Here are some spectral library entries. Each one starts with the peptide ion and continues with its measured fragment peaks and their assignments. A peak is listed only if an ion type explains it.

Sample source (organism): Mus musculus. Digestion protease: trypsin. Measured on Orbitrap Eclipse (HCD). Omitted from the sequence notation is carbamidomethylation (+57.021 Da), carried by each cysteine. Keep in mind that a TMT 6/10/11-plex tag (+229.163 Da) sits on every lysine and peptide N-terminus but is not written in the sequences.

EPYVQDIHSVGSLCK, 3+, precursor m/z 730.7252
```
1. 110.071,"64" <imm(H)>
2. 136.076,"6" <imm(Y)>
3. 225.098,"12" <int. HS>
4. 230.170,"73" <cleaved tag>
5. 233.128,"7" <int. PY-CO>
6. 244.093,"11" <int. QD>
7. 251.150,"9" <int. IH>
8. 261.123,"10" <int. PY>
9. 331.218,"16" <a1>
10. 343.161,"5" <int. VQD>
11. 359.213,"42" <b1>
12. 360.192,"5" <int. PYV>
13. 376.276,"29" <y1>
14. 456.265,"8" <b2>
15. 536.306,"26" <y2>
16. 591.334,"11" <a3>
17. 603.277,"12" <int. PYVQD>
18. 606.317,"4" <b8++>
19. 619.329,"40" <b3>
20. 640.827,"6" <b9-H2O++>
21. 649.390,"9" <y3>
22. 690.402,"9" <a4>
23. 718.397,"31" <b4>
24. 736.422,"11" <y4>
25. 793.443,"41" <y5>
26. 846.455,"9" <b5>
27. 892.511,"20" <y6>
28. 961.482,"100" <b6>
29. 979.543,"31" <y7>
30. 1046.572,"5" <a7>
31. 1074.566,"22" <b7>
32. 1116.602,"6" <y8>
```
Reliability: very high

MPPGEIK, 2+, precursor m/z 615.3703
```
1. 155.081,"2" <int. PG>
2. 230.170,"100" <cleaved tag>
3. 284.124,"7" <int. PGE>
4. 333.216,"22" <a1>
5. 361.211,"20" <b1>
6. 376.276,"25" <y1>
7. 381.177,"6" <int. PPGE>
8. 386.742,"7" <y5++>
9. 435.268,"12" <y6++>
10. 489.359,"11" <y2>
11. 618.402,"3" <y3>
12. 675.423,"15" <y4>
13. 772.476,"24" <y5>
14. 869.528,"30" <y6>
```
Reliability: very high